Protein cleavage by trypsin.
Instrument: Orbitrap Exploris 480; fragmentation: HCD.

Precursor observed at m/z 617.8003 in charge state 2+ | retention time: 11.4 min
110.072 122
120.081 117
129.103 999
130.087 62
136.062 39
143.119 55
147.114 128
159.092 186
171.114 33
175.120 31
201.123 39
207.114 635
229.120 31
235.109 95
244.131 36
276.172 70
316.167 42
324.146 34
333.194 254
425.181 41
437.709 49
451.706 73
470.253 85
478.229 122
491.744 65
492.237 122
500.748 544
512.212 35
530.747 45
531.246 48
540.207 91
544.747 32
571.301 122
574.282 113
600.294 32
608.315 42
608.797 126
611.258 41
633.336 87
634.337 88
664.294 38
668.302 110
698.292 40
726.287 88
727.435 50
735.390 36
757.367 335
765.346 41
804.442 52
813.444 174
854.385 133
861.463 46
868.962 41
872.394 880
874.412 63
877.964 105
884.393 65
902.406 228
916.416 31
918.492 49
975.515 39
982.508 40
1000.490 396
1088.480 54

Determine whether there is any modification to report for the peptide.
No, none.

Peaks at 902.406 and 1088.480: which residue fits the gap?
Observed difference: 186.074. Matching residue: tryptophan (W). Residue mass: 186.079.

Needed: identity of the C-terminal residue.
Lysine (K).

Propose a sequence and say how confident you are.
SFKDGETHWK, probability 99%

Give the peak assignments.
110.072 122 immonium H
120.081 117 immonium F
129.103 999 y1-H2O
130.087 62 y1-NH3
136.062 39 n/a
143.119 55 n/a
147.114 128 y1
159.092 186 immonium W
171.114 33 n/a
175.120 31 n/a
201.123 39 n/a
207.114 635 a2
229.120 31 n/a
235.109 95 b2
244.131 36 KD internal
276.172 70 FK internal
316.167 42 y2-NH3
324.146 34 HW internal
333.194 254 y2
425.181 41 GETH internal
437.709 49 n/a
451.706 73 b8++
470.253 85 y3
478.229 122 b4
491.744 65 y8-H2O++
492.237 122 y8-NH3++
500.748 544 y8++
512.212 35 n/a
530.747 45 n/a
531.246 48 n/a
540.207 91 n/a
544.747 32 b9++
571.301 122 y4
574.282 113 y9++
600.294 32 n/a
608.315 42 n/a
608.797 126 precursor-H2O++
611.258 41 n/a
633.336 87 n/a
634.337 88 n/a
664.294 38 b6
668.302 110 n/a
698.292 40 n/a
726.287 88 n/a
727.435 50 n/a
735.390 36 n/a
757.367 335 y6
765.346 41 b7
804.442 52 n/a
813.444 174 n/a
854.385 133 y7-H2O
861.463 46 n/a
868.962 41 n/a
872.394 880 y7
874.412 63 a8
877.964 105 n/a
884.393 65 b8-H2O
902.406 228 b8
916.416 31 n/a
918.492 49 n/a
975.515 39 n/a
982.508 40 n/a
1000.490 396 y8
1088.480 54 b9

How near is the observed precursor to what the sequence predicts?
The mass error is +6.6 ppm, as the calculated m/z is 617.7962.

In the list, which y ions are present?
y1, y2, y3, y4, y6, y7, y8 and y9.

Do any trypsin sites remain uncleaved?
After K3; 1 in total.

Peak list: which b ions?
b2, b4, b6, b7, b8 and b9.